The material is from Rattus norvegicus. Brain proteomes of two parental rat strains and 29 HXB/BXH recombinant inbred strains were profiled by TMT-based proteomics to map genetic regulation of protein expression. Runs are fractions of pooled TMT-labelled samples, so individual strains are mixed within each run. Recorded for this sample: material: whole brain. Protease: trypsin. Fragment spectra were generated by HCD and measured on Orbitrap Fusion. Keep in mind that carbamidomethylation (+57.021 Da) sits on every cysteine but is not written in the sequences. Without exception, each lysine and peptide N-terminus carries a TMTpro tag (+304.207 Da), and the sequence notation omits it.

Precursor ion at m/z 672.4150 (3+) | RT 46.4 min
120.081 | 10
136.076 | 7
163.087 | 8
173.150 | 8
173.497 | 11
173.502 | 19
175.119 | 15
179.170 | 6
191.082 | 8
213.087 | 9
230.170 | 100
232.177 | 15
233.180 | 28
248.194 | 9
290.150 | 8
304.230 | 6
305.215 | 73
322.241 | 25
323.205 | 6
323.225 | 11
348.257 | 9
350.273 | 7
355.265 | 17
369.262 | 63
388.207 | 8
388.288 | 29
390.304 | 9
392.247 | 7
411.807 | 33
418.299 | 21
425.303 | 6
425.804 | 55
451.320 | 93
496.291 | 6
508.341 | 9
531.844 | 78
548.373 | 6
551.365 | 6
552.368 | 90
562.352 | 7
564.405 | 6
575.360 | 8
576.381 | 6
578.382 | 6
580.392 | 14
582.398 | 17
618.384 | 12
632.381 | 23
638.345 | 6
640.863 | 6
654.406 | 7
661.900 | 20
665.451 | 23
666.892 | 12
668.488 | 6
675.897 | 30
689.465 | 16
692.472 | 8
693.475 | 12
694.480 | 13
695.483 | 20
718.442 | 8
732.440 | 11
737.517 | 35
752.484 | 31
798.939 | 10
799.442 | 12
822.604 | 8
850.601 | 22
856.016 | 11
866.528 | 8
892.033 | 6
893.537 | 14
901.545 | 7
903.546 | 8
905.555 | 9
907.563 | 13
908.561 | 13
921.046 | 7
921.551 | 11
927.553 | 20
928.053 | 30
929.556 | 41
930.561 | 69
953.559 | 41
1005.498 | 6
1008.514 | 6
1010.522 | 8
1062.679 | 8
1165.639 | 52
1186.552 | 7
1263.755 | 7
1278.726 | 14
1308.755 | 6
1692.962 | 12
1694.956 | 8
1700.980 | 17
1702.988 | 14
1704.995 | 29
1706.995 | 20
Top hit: KLPDSNSLTK
Confidence: 99%
Molecular formula: C71[13C]21H158N16[15N]6O26; Calculated mass: 2014.2244 Da; Mass error: -0.6 ppm; Explained intensity: 42%; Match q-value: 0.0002; Protein match: Ankyrin-3 (Ank3, O70511); Position in protein: 1838-1847; Taxon: Rattus norvegicus; Order not shown by the fragments: P3-D4
Fragment ions: 451.32 (y1 +K) | 552.37 (y2 +T) | 665.45 (y3 +L) | 752.48 (y4 +S) | 866.53 (y5 +N) | 953.56 (y6 +S) | 1165.64 (y8 +PD) | 1278.73 (y9 +L) | 737.52 (b1 +K) | 369.26 (b1++) | 850.60 (b2 +L) | 425.80 (b2++) | 1062.68 (b4 +PD) | 531.84 (b4++) | 575.36 (b5++ +S) | 1263.76 (b6 +N) | 632.38 (b6++) | 675.90 (b7++ +S) | 732.44 (b8++ +L) | 666.89 (b7-H2O++) | 822.60 (a2) | 305.22 (cleaved tag)